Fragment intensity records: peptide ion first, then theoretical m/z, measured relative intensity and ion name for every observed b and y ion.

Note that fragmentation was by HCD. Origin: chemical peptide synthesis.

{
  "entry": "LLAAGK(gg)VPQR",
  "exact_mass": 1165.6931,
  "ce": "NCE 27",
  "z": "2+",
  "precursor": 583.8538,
  "ms2": [[175.119,6,"y_1"],[227.175,56,"b_2"],[298.213,33,"b_3"],[303.178,2,"y_2"],[369.250,8,"b_4"],[371.222,3,"y_5++"],[399.733,12,"y_6++"],[400.230,67,"y_3"],[435.251,13,"y_7++"],[470.770,58,"y_8++"],[499.299,22,"y_4"],[527.312,21,"y_9++"],[668.409,9,"b_6"],[741.437,11,"y_5"],[767.477,20,"b_7"],[798.458,64,"y_6"],[869.495,49,"y_7"],[940.532,100,"y_8"],[992.589,2,"b_9"],[1053.616,4,"y_9"]]
}

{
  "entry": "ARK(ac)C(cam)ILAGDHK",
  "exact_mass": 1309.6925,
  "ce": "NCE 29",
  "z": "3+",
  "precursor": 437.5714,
  "ms2": [[147.113,4,"y_1"],[228.146,4,"b_2"],[228.614,1,"y_4++"],[264.132,8,"y_5++"],[279.644,28,"b_4++"],[284.172,41,"y_2"],[320.674,3,"y_6++"],[336.187,14,"b_5++"],[392.729,3,"b_6++"],[398.251,17,"b_3"],[456.220,26,"y_4"],[457.232,4,"y_8++"],[527.257,100,"y_5"],[558.282,80,"b_4"],[640.341,50,"y_6"],[671.366,65,"b_5"],[753.425,3,"y_7"],[784.450,8,"b_6"],[1027.535,1,"b_9"]]
}

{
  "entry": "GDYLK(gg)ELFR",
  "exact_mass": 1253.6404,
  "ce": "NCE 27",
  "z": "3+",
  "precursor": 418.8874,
  "ms2": [[173.056,20,"b_2"],[175.119,17,"y_1"],[218.139,3,"y_3++"],[322.187,56,"y_2"],[336.119,32,"b_3"],[346.174,2,"b_5++"],[403.730,38,"y_5++"],[435.271,53,"y_3"],[449.203,7,"b_4"],[460.272,27,"y_6++"],[541.803,15,"y_7++"],[564.314,100,"y_4"],[691.341,4,"b_5"],[806.452,27,"y_5"],[820.384,6,"b_6"],[919.536,6,"y_6"]]
}

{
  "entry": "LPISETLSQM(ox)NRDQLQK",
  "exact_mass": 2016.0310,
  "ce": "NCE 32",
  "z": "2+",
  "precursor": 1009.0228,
  "ms2": [[147.113,18,"y_1"],[211.144,100,"b_2"],[275.171,32,"y_2"],[324.228,27,"b_3"],[388.255,18,"y_3"],[411.260,23,"b_4"],[516.314,23,"y_4"],[540.303,23,"b_5"],[641.350,32,"b_6"],[739.375,9,"y_12++"],[751.369,5,"b_13++"],[754.435,9,"b_7"],[787.442,9,"y_6"],[815.399,41,"b_14++"],[847.412,23,"y_14++"],[871.941,23,"b_15++"],[901.485,23,"y_7"],[903.954,14,"y_15++"],[935.970,9,"b_16++"],[952.481,41,"y_16++"],[969.525,5,"b_9"],[1048.520,14,"y_8"],[1176.579,14,"y_9"],[1230.604,9,"b_11"],[1263.611,45,"y_10"],[1376.695,14,"y_11"],[1477.743,18,"y_12"],[1501.732,14,"b_13"],[1606.785,5,"y_13"],[1629.790,41,"b_14"],[1693.817,14,"y_14"],[1742.874,27,"b_15"],[1806.901,9,"y_15"]]
}

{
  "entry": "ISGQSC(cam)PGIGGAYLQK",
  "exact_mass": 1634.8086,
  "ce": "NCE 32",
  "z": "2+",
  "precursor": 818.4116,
  "ms2": [[147.113,6,"y_1"],[201.123,14,"b_2"],[258.145,10,"b_3"],[275.171,23,"y_2"],[386.203,10,"b_4"],[388.255,11,"y_3"],[425.245,2,"y_8++"],[473.235,5,"b_5"],[502.282,6,"y_10++"],[551.319,13,"y_4"],[582.298,4,"y_11++"],[622.356,5,"y_5"],[633.266,3,"b_6"],[679.377,9,"y_6"],[736.399,44,"y_7"],[787.340,3,"b_8"],[849.483,7,"y_8"],[900.424,2,"b_9"],[906.504,10,"y_9"],[1003.557,100,"y_10"],[1163.588,12,"y_11"],[1248.568,1,"b_13"],[1250.620,16,"y_12"],[1435.700,2,"y_14"],[1522.732,1,"y_15"]]
}

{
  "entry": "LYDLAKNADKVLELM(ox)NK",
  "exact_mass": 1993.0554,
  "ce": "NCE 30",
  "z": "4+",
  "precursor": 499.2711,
  "ms2": [[147.113,16,"y_1"],[261.156,26,"y_2"],[277.155,29,"b_2"],[382.205,9,"y_6++"],[392.182,69,"b_3"],[408.191,29,"y_3"],[431.739,3,"y_7++"],[473.594,13,"y_12+++"],[495.786,13,"y_8++"],[497.273,19,"y_13+++"],[505.266,10,"b_4"],[521.275,51,"y_4"],[534.968,9,"y_14+++"],[553.300,18,"y_9++"],[566.803,3,"b_10++"],[573.310,5,"y_15+++"],[576.303,9,"b_5"],[588.818,72,"y_10++"],[616.338,10,"b_11++"],[627.664,18,"y_16+++"],[650.318,78,"y_5"],[672.880,4,"b_12++"],[709.887,47,"y_12++"],[737.401,5,"b_13++"],[745.406,100,"y_13++"],[763.402,69,"y_6"],[801.948,29,"y_14++"],[818.441,5,"b_7"],[859.461,23,"y_15++"],[862.470,19,"y_7"],[1105.592,4,"y_9"],[1176.629,5,"y_10"]]
}

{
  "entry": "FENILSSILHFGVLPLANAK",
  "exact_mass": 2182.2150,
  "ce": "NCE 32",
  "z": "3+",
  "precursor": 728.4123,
  "ms2": [[147.113,18,"y_1"],[218.150,25,"y_2"],[277.118,100,"b_2"],[307.187,2,"y_6++"],[332.193,20,"y_3"],[391.161,82,"b_3"],[403.230,18,"y_4"],[504.245,15,"b_4"],[583.838,23,"y_11++"],[613.367,62,"y_6"],[617.329,2,"b_5"],[640.380,9,"y_12++"],[696.922,2,"y_13++"],[704.361,2,"b_6"],[726.451,23,"y_7"],[740.438,11,"y_14++"],[783.954,31,"y_15++"],[825.519,4,"y_8"],[840.496,45,"y_16++"],[882.541,42,"y_9"],[897.038,7,"y_17++"],[926.522,3,"b_17++"],[954.059,12,"y_18++"],[1018.581,3,"y_19++"],[1019.062,5,"b_19++"],[1029.609,36,"y_10"],[1166.668,27,"y_11"],[1279.752,12,"y_12"],[1479.868,2,"y_14"],[1566.900,3,"y_15"]]
}

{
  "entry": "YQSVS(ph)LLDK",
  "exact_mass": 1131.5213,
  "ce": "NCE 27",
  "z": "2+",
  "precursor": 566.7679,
  "ms2": [[147.113,15,"y_1"],[262.140,17,"y_2"],[292.129,85,"b_2"],[375.224,11,"y_3"],[379.161,9,"b_3"],[485.236,6,"y_8++"],[488.308,7,"y_4"],[655.306,11,"y_5"],[754.375,4,"y_6"],[841.407,100,"y_7"]]
}

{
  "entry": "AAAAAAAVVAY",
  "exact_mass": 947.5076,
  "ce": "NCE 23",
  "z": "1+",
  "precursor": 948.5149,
  "ms2": [[285.156,3,"b_4"],[356.193,9,"b_5"],[427.230,21,"b_6"],[498.267,50,"b_7"],[522.292,1,"y_5"],[593.329,1,"y_6"],[597.336,100,"b_8"],[696.404,88,"b_9"],[767.441,37,"b_10"]]
}

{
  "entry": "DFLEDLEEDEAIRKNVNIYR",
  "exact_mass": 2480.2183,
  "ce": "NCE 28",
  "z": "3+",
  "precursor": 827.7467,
  "ms2": [[175.119,6,"y_1"],[263.103,62,"b_2"],[338.182,1,"y_2"],[376.187,25,"b_3"],[505.229,7,"b_4"],[531.812,4,"y_8++"],[565.309,2,"y_4"],[588.354,2,"y_9++"],[620.256,8,"b_5"],[623.873,6,"y_10++"],[664.378,1,"y_5"],[688.394,16,"y_11++"],[733.340,3,"b_6"],[745.907,14,"y_12++"],[778.421,3,"y_6"],[810.429,30,"y_13++"],[862.383,2,"b_7"],[874.950,59,"y_14++"],[906.516,1,"y_7"],[931.492,43,"y_15++"],[989.005,85,"y_16++"],[1053.527,100,"y_17++"],[1110.069,42,"y_18++"]]
}

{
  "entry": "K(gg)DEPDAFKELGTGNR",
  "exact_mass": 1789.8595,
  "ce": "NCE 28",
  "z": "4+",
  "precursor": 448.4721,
  "ms2": [[173.595,3,"y_3++"],[175.119,10,"y_1"],[224.119,12,"y_4++"],[289.162,11,"y_2"],[346.183,76,"y_3"],[358.172,61,"b_2"],[435.558,84,"y_12+++"],[437.741,26,"y_8++"],[447.231,35,"y_4"],[487.215,100,"b_3"],[504.252,59,"y_5"],[511.275,23,"y_9++"],[546.793,47,"y_10++"],[587.772,21,"b_9++"],[604.307,57,"y_11++"],[617.337,29,"y_6"],[644.314,48,"b_10++"],[652.833,70,"y_12++"],[672.825,9,"b_11++"],[699.294,26,"b_5"],[746.379,35,"y_7"],[770.332,10,"b_6"],[874.474,14,"y_8"],[917.400,14,"b_7"]]
}

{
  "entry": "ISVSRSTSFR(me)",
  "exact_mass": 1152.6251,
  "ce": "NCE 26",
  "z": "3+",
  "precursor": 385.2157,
  "ms2": [[189.135,2,"y_1"],[201.123,2,"b_2"],[427.728,6,"y_7++"],[477.262,29,"y_8++"],[520.778,100,"y_9++"],[611.315,2,"y_5"]]
}